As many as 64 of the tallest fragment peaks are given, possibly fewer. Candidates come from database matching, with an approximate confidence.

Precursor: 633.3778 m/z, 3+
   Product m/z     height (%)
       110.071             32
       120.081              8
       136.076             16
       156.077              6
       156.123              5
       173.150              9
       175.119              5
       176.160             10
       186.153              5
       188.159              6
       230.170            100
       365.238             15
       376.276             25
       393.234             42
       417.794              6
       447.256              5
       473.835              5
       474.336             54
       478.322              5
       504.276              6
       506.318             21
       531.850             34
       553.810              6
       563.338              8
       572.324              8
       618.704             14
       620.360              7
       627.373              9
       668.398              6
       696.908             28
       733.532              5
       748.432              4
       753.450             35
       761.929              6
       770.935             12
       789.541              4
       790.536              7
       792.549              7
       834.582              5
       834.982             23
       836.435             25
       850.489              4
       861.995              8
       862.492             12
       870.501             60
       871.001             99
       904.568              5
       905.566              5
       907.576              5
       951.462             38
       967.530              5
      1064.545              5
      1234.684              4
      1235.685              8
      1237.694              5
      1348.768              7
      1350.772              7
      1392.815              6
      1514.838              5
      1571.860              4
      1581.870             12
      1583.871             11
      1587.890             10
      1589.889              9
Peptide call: (tmt)-YLGGTDDLTK(tmt)K(tmt) 99%
PTMs: a TMT 6/10/11-plex tag on the N-terminus, a TMT 6/10/11-plex tag on K10 and a TMT 6/10/11-plex tag on K11; Chemical formula: C77[13C]12H147N16[15N]3O25; Theoretical neutral mass: 1897.1129 Da; Matched intensity: 51%
Assigned peaks: 136.08 Y immonium; 230.17 whole tag; 365.24 a1; 376.28 y1; 393.23 b1; 417.79 y3^2; 474.34 y4^2; 478.32 a2; 506.32 b2; 531.85 y5^2; 563.34 b3; 620.36 b4; 627.37 precursor-H2O^3; 668.40 y8^2; 696.91 y9^2; 733.53 y2; 753.45 y10^2; 761.93 b10^2; 834.58 y3; 836.44 b6; 951.46 b7; 1064.55 b8; 1392.82 y9

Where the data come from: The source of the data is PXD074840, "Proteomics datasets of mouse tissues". The sample was obtained from Mus musculus. Enzymatic digestion was performed using trypsin. MS/MS on Orbitrap Exploris 240, fragmentation by HCD.